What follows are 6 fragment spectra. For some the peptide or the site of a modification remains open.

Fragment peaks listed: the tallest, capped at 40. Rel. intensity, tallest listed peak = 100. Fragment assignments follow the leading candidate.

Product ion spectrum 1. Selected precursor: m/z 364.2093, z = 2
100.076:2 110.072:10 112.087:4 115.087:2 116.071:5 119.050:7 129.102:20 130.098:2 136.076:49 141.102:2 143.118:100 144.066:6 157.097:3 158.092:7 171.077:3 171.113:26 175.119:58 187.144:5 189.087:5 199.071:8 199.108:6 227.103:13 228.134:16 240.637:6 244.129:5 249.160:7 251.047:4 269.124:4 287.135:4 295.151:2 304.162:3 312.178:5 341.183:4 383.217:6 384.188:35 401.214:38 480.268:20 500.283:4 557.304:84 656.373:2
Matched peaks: 175.119 -> y1 +R, 304.162 -> y2 +E, 401.214 -> y3 +P, 500.283 -> y4 +V, 557.304 -> y5 +G, 656.373 -> y6 +V, 171.113 -> b2 +AV, 228.134 -> b3 +G, 158.092 -> y1-NH3, 287.135 -> y2-NH3, 384.188 -> y3-NH3, 143.118 -> a2, 129.102 -> int VG-CO, 157.097 -> int VG, 199.108 -> int PE-CO, 227.103 -> int PE, 112.087 -> R-NH3 immonium
Peptide candidates:
#1 AVGVPER (60%)
#2 AVGVEPR (15%)
The order of two neighbouring residues is in doubt.

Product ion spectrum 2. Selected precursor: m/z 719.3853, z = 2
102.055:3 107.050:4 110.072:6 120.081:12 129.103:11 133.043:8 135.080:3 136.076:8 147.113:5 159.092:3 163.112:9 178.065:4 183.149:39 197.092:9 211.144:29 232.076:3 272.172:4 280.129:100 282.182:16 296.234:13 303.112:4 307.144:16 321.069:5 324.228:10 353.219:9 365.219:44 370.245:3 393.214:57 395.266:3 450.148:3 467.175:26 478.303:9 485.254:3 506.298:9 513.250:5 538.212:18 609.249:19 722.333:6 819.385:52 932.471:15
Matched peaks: 147.113 -> y1 +K, 307.144 -> y2 +C(+57.02), 467.175 -> y3 +C(+57.02), 538.212 -> y4 +A, 609.249 -> y5 +A, 722.333 -> y6 +L, 819.385 -> y7 +P, 932.471 -> y8 +L, 280.129 -> b3 +(-17.03)-QAP, 393.214 -> b4 +L, 506.298 -> b5 +I, 129.103 -> y1-H2O, 450.148 -> y3-NH3, 365.219 -> a4, 478.303 -> a5, 183.149 -> int PL-CO, 211.144 -> int PL, 232.076 -> int AC(+57.02), 282.182 -> int APL, 303.112 -> int AAC(+57.02), 321.069 -> int C(+57.02)C(+57.02), 324.228 -> int PLI, 353.219 -> int PLAA, 395.266 -> int APLI, 513.250 -> int PLAAC(+57.02), 133.043 -> C(cam) immonium
Peptide candidates:
#1 (-17.03)-QAPLILPLAAC(+57.02)C(+57.02)K (99%)

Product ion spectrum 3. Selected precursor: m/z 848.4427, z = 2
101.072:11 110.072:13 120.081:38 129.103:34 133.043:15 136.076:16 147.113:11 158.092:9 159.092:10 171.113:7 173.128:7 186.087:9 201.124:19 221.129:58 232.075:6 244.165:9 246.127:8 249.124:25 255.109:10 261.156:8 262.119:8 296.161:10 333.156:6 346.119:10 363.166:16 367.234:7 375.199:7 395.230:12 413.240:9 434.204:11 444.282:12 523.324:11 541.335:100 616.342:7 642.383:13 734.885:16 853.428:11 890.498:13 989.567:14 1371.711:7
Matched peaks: 147.113 -> y1 +K, 444.282 -> y4 +PTV, 541.335 -> y5 +P, 642.383 -> y6 +T, 395.230 -> y7++ +F, 890.498 -> y8 +T, 989.567 -> y9 +V, 249.124 -> b2 +TF, 363.166 -> b3 +N, 434.204 -> b4 +A, 129.103 -> y1-H2O, 523.324 -> y5-H2O, 221.129 -> a2, 158.092 -> int NA-CO, 173.128 -> int VT-CO, 186.087 -> int NA, 201.124 -> int VT, 232.075 -> int AC(+57.02), 262.119 -> int FN, 296.161 -> int TPP, 333.156 -> int FNA, 346.119 -> int NAC(+57.02), 120.081 -> F immonium, 133.043 -> C(cam) immonium
Peptide candidates:
#1 TFNAC(+57.02)IVTFTPPTVK (99%)
Further peaks fit a co-eluting peptide: DLPPDTTLLDLQNNK (2+, m/z 848.94): 261.156 -> y2, 375.199 -> y3, 616.342 -> y5, 853.428 -> b8, 1371.711 -> y12

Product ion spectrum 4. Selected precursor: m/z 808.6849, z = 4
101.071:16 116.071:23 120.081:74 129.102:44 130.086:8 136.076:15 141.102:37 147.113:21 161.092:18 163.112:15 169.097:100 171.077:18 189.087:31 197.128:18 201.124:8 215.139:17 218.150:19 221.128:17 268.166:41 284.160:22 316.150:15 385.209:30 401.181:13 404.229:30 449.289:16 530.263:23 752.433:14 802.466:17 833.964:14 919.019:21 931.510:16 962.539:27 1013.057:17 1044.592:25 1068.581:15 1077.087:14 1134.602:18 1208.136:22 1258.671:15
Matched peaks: 147.113 -> y1 +K, 218.150 -> y2 +A, 404.229 -> y3 +W, 752.433 -> y14++, 833.964 -> y15++ +Y, 919.019 -> y17++ +GL, 962.539 -> y18++ +S, 1013.057 -> y19++ +T, 1077.087 -> y20++ +Q, 1134.602 -> y21++ +D, 1208.136 -> y22++ +F, 189.087 -> b2 +ST, 129.102 -> y1-H2O, 130.086 -> y1-NH3, 201.124 -> y2-NH3, 1068.581 -> y20-NH3++, 171.077 -> b2-H2O, 284.160 -> b3-H2O, 385.209 -> b4-H2O, 161.092 -> a2, 141.102 -> int PA-CO, 169.097 -> int PA, 197.128 -> int TI-H2O, 215.139 -> int TI, 268.166 -> int PAV, 530.263 -> int PAVFD, 101.071 -> Q immonium, 120.081 -> F immonium, 136.076 -> Y immonium
Peptide candidates:
#1 STITFPAVFDQTSGLYTTISRVVASGKWAK (90%)

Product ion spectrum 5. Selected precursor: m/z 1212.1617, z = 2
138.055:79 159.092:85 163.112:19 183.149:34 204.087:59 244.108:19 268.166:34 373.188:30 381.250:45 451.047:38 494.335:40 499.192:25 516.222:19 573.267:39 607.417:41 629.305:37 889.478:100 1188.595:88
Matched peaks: 889.478 -> y8, 1188.595 -> y11 +PSD, 516.222 -> b5, 629.305 -> b6 +I, 499.192 -> b5-NH3, 244.108 -> int GW, 268.166 -> int PIG, 373.188 -> int PFQ, 381.250 -> int IPIG, 494.335 -> int PIGLL, 573.267 -> int PFQEA, 607.417 -> int PIGLLL, 159.092 -> W immonium
Peptide candidates:
#1 SAGWNIPIGLLLPSDPFQEAVAK (60%)

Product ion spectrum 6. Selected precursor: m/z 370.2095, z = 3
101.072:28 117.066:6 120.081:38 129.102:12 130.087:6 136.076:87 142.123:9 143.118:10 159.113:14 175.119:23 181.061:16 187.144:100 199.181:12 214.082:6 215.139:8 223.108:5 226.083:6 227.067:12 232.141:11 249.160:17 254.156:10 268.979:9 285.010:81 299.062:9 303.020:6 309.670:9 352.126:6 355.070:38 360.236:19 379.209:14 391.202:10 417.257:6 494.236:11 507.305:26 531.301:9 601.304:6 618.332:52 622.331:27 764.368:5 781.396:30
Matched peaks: 175.119 -> y1 +R, 417.257 -> y3 +NK, 531.301 -> y4 +N, 618.332 -> y5 +S, 309.670 -> y5++, 781.396 -> y6 +Y, 391.202 -> y6++, 215.139 -> b2 +TL, 601.304 -> y5-NH3, 764.368 -> y6-NH3, 187.144 -> a2, 136.076 -> Y immonium
Peptide candidates:
#1 TLIYSNNKR (99%)

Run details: The sample was sourced from Equus caballus. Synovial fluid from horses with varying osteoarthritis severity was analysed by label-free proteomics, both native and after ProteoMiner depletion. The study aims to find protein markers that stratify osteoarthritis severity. enzyme=trypsin. Instrument: Q Exactive.